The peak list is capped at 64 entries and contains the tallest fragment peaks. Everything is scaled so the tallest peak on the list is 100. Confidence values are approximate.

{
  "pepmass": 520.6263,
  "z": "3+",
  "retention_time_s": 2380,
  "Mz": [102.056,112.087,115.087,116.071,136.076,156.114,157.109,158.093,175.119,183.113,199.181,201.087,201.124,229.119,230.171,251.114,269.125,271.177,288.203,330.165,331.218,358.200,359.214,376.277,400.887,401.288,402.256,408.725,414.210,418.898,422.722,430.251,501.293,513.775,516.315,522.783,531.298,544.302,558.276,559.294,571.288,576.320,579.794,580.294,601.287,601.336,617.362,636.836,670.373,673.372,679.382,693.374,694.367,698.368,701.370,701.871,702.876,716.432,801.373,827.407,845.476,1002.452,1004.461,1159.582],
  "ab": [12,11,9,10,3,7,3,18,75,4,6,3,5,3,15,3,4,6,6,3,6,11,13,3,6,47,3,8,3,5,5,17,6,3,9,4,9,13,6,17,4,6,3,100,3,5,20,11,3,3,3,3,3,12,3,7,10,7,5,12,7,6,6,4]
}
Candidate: (+229.16)-EAEREVTDLLR
Estimated probability: 99%
Modifications: a TMT 6/10/11-plex tag on the N-terminus
Explained intensity: 78%
Bond coverage: 10 of 10
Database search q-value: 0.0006
Protein match: Laminin subunit gamma-1 (Lamc1, P02468)
Residues: 1075-1085
Measured neutral mass: 1558.857 Da
Stretches of unproven order: none
Fragment ions:
  102.06 E immonium
  112.09 R-NH3 immonium
  157.11 y(1)-H2O
  158.09 y(1)-NH3
  175.12 y(1)
  183.11 internal-VT-H2O
  201.09 internal-AE
  201.12 internal-VT
  229.12 internal-EV
  230.17 tag ion
  271.18 y(2)-NH3
  288.20 y(2)
  330.17 internal-EVT
  331.22 a(1)
  358.20 b(4)²⁺
  359.21 b(1)
  401.29 y(3)
  402.26 a(2)
  414.21 b(5)-NH3²⁺
  422.72 b(5)²⁺
  430.25 b(2)
  501.29 y(8)²⁺
  513.78 b(7)-H2O²⁺
  516.32 y(4)
  522.78 b(7)²⁺
  531.30 a(3)
  559.29 b(3)
  571.29 b(8)-H2O²⁺
  580.29 b(8)²⁺
  601.34 y(10)²⁺
  617.36 y(5)
  636.84 b(9)²⁺
  693.37 b(10)²⁺
  698.37 b(4)-NH3
  716.43 y(6)
  827.41 b(5)-NH3
  845.48 y(7)
  1159.58 b(8)

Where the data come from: Sample: Mus musculus. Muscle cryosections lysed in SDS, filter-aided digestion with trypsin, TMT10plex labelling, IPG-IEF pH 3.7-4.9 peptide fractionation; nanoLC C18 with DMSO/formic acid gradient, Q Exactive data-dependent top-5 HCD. Conditions of this sample: strain: C57BL/6 background; material: tibialis anterior muscle; health: mixed: healthy and Duchenne muscular dystrophy models; multiplexed genotypes: wild type, mdx, mdx52 (3 mice each); fraction: IEF fraction 37. The proteins underwent trypsin digestion. The mass spectrometer used was Q Exactive, with HCD as the fragmentation method.